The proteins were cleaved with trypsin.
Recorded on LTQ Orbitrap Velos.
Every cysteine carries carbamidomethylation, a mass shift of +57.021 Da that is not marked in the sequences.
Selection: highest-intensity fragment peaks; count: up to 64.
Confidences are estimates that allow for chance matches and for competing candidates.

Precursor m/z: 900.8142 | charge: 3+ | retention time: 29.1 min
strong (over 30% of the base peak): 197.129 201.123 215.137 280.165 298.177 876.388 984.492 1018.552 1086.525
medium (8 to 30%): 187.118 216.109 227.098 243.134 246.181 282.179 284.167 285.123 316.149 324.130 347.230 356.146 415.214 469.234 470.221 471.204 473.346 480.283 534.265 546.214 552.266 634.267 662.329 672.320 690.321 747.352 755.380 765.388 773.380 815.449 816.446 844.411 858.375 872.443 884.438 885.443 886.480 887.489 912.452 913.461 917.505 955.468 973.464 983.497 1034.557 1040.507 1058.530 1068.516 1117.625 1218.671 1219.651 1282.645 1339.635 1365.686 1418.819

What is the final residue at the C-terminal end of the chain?
Lysine (K)

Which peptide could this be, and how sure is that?
EIYFHGEPIPVTVTVTNNTDKVVK
Certainty: confident, 99%

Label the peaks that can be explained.
1086.53	b(9)
280.17	internal PVT-18
876.39	b(7)
1018.55	y(9)
298.18	internal PVT
215.14	a(2)
1218.67	y(11)
246.18	y(2)
858.38	b(7)-18
1068.52	b(9)-18
747.35	b(6)
473.35	y(4)
1058.53	a(9)
690.32	b(5)
243.13	b(2)
672.32	b(5)-18
1117.63	y(10)
917.51	y(8)
324.13	internal HGE
1365.69	b(12)-18
1282.65	b(11)
662.33	a(5)

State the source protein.
S-arrestin (Sag, P20443), residues 213 to 236.